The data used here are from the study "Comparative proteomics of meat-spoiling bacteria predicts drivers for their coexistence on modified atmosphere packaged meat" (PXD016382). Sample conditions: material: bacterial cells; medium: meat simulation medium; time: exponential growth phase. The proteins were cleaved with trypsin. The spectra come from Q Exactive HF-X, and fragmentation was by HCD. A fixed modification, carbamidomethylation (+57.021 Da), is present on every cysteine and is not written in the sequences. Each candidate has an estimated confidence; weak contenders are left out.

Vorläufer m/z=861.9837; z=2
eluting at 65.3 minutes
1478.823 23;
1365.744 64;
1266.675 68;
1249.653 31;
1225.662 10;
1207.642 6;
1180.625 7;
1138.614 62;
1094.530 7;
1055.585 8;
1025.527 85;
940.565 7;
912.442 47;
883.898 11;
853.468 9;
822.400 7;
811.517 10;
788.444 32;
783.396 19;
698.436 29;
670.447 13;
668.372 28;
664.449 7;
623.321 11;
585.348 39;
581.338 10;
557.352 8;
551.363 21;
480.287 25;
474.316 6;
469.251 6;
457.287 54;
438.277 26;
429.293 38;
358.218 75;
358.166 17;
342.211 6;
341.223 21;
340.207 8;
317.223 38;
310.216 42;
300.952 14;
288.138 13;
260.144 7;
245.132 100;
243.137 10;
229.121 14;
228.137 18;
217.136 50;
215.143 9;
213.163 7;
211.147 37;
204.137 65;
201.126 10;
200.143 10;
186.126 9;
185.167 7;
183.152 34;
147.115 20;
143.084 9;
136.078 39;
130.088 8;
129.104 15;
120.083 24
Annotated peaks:
| m/z | ion |
|---|---|
| 120.083 | Imm-F |
| 129.104 | y1-18 |
| 130.088 | y1-17 |
| 136.078 | Imm-Y |
| 147.115 | y1 |
| 183.152 | PI-28 internal |
| 185.167 | IV-28 internal |
| 186.126 | y2-18 |
| 200.143 | VQ-28 internal |
| 204.137 | y2 |
| 211.147 | PI internal |
| 213.163 | IV internal |
| 215.143 | IE-28 internal |
| 217.136 | a2 |
| 228.137 | VQ internal |
| 243.137 | IE internal |
| 245.132 | b2 |
| 310.216 | PIV internal |
| 317.223 | y3 |
| 340.207 | b3-18 |
| 341.223 | IVQ internal |
| 358.166 | IED internal |
| 358.218 | b3 |
| 429.293 | a4 |
| 438.277 | PIVQ internal |
| 457.287 | b4 |
| 480.287 | y4 |
| 551.363 | PIVQI internal |
| 557.352 | a5 |
| 581.338 | y5 |
| 585.348 | b5 |
| 664.449 | PIVQII internal |
| 668.372 | y6 |
| 698.436 | b6 |
| 783.396 | y7 |
| 788.444 | y14(2+) |
| 811.517 | b7 |
| 853.468 | p-17(2+) |
| 912.442 | y8 |
| 940.565 | b8 |
| 1025.527 | y9 |
| 1055.585 | b9 |
| 1138.614 | y10 |
| 1225.662 | b11-18 |
| 1249.653 | y11-17 |
| 1266.675 | y11 |
| 1365.744 | y12 |
| 1478.823 | y13 |
Best hit: FPIVQIIEDSTYLGK 0.99
Monoisotopic mass: 1721.9240 Da; Precursor error: +16.7 ppm; Share of listed intensity explained: 91%; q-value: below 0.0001